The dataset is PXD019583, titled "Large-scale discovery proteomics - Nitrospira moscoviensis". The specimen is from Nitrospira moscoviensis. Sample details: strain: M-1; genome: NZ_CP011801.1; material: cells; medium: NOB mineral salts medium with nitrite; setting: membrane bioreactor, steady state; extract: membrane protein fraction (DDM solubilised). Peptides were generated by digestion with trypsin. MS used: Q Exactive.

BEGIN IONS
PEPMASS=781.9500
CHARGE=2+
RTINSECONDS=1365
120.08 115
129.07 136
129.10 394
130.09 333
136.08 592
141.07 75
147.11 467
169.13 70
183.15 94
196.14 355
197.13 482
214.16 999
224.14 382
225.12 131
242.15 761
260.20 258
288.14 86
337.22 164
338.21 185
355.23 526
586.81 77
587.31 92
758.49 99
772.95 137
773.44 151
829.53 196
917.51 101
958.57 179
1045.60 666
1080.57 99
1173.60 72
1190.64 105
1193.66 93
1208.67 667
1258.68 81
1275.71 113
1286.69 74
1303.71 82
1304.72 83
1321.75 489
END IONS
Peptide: QLLYSEAARASILK
Probability: 99%
Modifications: none
Elemental formula: C70H119N19O21
Backbone bonds with an ion: 8 of 13
Protein match: Chaperonin GroEL (groEL, A0A0K2G9S5)
Protein positions: 4-17
Organism: Nitrospira moscoviensis
Order not shown by the fragments: Q1-L2, A8-I12
Peak identities: {"129.10": "y1-H2O", "130.09": "y1-NH3", "136.08": "immonium Y", "147.11": "y1", "214.16": "a2", "224.14": "b2-H2O", "225.12": "b2-NH3", "242.15": "b2", "260.20": "y2", "337.22": "b3-H2O", "338.21": "b3-NH3", "355.23": "b3", "586.81": "b11-H2O 2+", "587.31": "b11-H2O 2+ 13C", "758.49": "y7", "772.95": "parent-H2O 2+", "773.44": "parent-NH3 2+", "829.53": "y8", "958.57": "y9", "1045.60": "y10", "1173.60": "b11-NH3", "1208.67": "y11", "1275.71": "a12", "1286.69": "b12-NH3", "1303.71": "b12", "1304.72": "y12-NH3", "1321.75": "y12"}